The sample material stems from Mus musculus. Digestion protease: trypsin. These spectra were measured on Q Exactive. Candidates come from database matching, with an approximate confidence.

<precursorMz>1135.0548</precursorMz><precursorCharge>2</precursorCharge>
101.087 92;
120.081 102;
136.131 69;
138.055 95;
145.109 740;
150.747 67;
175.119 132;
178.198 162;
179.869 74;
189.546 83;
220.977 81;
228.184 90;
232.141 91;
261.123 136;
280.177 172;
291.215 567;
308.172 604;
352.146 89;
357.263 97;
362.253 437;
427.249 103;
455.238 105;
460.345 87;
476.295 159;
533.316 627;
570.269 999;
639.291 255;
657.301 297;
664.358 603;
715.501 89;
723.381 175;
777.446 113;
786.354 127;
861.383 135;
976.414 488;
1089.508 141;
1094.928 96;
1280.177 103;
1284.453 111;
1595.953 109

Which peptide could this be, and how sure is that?
(itraq4)-YFDSFGDLSSASAIMGNAK(itraq4) (99%)

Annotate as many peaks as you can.
291.215 is y1 +K(itraq4), 362.253 is y2 +A, 476.295 is y3 +N, 533.316 is y4 +G, 664.358 is y5 +M, 777.446 is y6 +I, 308.172 is b1 +(itraq4)-Y, 455.238 is b2 +F, 570.269 is b3 +D, 657.301 is b4 +S, 861.383 is b6 +FG, 976.414 is b7 +D, 1089.508 is b8 +L, 639.291 is b4-H2O, 786.354 is b5-H2O, 280.177 is a1, 427.249 is a2, 120.081 is imm F, 145.109 is whole tag